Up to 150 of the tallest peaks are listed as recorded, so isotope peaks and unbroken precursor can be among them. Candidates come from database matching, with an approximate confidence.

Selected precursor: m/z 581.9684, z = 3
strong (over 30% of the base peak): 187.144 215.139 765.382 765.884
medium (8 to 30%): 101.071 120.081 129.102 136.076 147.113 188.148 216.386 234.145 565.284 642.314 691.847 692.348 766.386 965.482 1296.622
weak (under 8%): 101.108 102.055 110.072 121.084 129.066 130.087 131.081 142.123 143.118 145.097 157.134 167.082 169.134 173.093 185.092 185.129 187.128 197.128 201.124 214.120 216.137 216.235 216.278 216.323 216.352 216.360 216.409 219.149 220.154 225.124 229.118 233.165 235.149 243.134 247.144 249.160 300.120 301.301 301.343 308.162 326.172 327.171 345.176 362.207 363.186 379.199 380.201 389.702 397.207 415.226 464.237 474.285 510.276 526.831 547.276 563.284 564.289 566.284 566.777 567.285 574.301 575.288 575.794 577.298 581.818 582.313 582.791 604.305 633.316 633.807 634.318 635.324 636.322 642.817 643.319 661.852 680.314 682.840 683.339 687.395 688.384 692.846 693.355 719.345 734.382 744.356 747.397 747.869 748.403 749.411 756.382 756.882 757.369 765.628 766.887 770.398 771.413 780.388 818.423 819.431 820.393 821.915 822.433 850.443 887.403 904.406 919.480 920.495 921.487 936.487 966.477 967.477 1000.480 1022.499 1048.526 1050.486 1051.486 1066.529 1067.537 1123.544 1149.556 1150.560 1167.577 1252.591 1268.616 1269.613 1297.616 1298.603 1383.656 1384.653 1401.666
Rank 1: TLFVARVNYDTTESK
P(correct): 0.99
PTMs: none
Elemental formula: C77H122N20O26
Calculated mass: 1742.8839 Da
Error: -0.3 ppm
Intensity explained: 66%
Protein match: U1 small nuclear ribonucleoprotein 70 kDa (Snrnp70, Q62376)
Protein positions: 104-118
Protein's organism: Mus musculus
Observed mass: 1742.883 Da
Annotation: 101.108 Imm-K, 102.055 Imm-E, 120.081 Imm-F, 121.084 Imm-F iso1, 129.102 y1-H2O, 130.087 y1-NH3, 136.076 Imm-Y, 147.113 y1, 173.093 y3-H2O++, 187.144 a2, 188.148 a2 iso1, 197.128 b2-H2O, 214.120 internal VN, 215.139 b2, 216.137 y2-H2O, 219.149 internal FV-CO, 220.154 internal FV-CO iso1, 234.145 y2, 235.149 y2 iso1, 247.144 internal FV, 345.176 y3-H2O, 362.207 b3, 363.186 y3, 464.237 y4, 474.285 internal FVAR, 547.276 y5-H2O, 565.284 y5, 566.284 y5 iso1, 567.285 y5 iso2, 633.316 y11-H2O++, 633.807 y11-NH3++, 642.314 y11++, 642.817 y11++ iso1, 643.319 y11++ iso2, 680.314 y6, 682.840 b12-NH3++, 683.339 y12-NH3++, 691.847 y12++, 692.348 y12++ iso1, 692.846 y12++ iso2, 756.382 y13-H2O++, 756.882 y13-H2O++ iso1, 765.382 y13++, 765.884 y13++ iso1, 766.386 y13++ iso2, 766.887 y13++ iso3

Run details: Species of origin: Mus musculus. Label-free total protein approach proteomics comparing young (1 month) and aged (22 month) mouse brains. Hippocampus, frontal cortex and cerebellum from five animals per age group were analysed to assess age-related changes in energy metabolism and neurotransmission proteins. Conditions of this sample: strain: C57BL/10J; extract: SDS lysate, MED FASP LysC and trypsin digest. The digesting enzyme was trypsin. The instrument was Q Exactive HF, and the fragmentation method was HCD.